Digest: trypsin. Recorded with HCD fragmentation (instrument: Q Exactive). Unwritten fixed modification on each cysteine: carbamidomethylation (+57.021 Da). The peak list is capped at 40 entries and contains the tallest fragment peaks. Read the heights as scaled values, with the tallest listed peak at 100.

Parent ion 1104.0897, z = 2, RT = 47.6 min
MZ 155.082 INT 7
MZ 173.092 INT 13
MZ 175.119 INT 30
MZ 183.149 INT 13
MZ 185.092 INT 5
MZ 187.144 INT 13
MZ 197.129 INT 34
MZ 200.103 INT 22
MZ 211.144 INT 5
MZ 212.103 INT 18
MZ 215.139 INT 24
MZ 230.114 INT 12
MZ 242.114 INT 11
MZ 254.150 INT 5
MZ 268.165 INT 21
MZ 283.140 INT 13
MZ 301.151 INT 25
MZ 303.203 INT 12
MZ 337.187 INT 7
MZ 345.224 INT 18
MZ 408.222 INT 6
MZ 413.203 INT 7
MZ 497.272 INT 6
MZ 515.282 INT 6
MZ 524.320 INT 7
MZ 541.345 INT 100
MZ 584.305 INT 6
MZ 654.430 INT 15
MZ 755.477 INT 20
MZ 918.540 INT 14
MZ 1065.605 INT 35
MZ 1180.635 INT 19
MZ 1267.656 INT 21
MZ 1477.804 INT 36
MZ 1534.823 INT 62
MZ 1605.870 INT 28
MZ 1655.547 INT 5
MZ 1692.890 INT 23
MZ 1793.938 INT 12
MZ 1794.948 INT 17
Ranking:
1) LTAQTSAGPLSDFYTLPVGIR | 99%
Monoisotopic mass: 2206.1634 Da
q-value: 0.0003
Residues the ladder does not order: L1-T2, A3-Q4, P9-L10, P17-V18, G19-I20
Fragment annotation:
155.082 → int(GP)
173.092 → int(TA)
175.119 → y1
183.149 → int(PL-CO)
187.144 → a2
197.129 → b2-H2O
200.103 → int(AQ)
211.144 → int(PL)
212.103 → int(QT-H2O)
215.139 → b2
230.114 → int(QT)
254.150 → int(PVG)
268.165 → b3-H2O
283.140 → int(TAQ-H2O)
301.151 → int(TAQ)
345.224 → y3
413.203 → int(PLSD)
497.272 → b5-H2O
515.282 → b5
524.320 → y5-NH3
541.345 → y5
584.305 → b6-H2O
654.430 → y6
755.477 → y7
918.540 → y8
1065.605 → y9
1180.635 → y10
1267.656 → y11
1477.804 → y13
1534.823 → y14
1605.870 → y15
1692.890 → y16
1793.938 → y17
1794.948 → y17 isotope